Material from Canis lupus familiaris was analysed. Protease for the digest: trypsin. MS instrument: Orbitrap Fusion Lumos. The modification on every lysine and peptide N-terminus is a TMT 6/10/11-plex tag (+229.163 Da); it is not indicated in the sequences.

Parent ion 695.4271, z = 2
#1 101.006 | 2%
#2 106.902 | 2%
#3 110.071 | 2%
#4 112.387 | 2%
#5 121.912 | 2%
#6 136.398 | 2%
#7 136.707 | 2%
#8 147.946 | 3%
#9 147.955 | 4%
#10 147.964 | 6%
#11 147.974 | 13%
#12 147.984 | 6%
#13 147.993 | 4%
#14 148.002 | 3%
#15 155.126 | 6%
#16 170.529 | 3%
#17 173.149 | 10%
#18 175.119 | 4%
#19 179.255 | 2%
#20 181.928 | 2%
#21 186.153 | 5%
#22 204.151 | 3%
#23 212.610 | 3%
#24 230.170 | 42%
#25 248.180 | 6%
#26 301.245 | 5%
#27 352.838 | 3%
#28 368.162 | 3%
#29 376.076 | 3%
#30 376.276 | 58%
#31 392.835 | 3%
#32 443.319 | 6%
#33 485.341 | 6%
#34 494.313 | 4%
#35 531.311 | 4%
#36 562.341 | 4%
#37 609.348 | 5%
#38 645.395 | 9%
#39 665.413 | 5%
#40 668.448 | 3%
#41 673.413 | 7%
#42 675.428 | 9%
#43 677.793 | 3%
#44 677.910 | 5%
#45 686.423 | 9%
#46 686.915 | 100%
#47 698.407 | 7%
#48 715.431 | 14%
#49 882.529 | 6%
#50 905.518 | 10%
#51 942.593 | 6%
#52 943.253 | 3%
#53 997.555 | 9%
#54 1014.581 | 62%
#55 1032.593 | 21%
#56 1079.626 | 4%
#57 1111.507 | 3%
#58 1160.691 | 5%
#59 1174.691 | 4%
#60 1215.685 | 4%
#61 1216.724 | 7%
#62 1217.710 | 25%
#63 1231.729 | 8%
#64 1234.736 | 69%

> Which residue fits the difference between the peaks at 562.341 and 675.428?
Delta = 113.087; match: leucine or isoleucine (L/I) (residue mass 113.084).

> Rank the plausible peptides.
VRTELADK (prob. 90%)

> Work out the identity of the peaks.
ion	m/z
parent-17^2	686.92
b7	1014.58
y1	376.28
cleaved tag	230.17
b4	715.43
y6	905.52
y4	675.43
parent-18^2	686.42
b7-17	997.56
b4-17	698.41
b6-17	882.53
b2	485.34
a1	301.25
y3	562.34
y7^2	531.31

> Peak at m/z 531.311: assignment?
The m/z 531.311 peak is y7^2, meaning the last 7 residues (RTELADK), charge 2+.

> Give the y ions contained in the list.
y1, y3, y4, y6 and y7.

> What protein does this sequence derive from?
Myosin-9 (MYH9, Q258K2), residues 1267 to 1274.

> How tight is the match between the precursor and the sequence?
The mass error is +0.2 ppm, as the calculated m/z is 695.4269.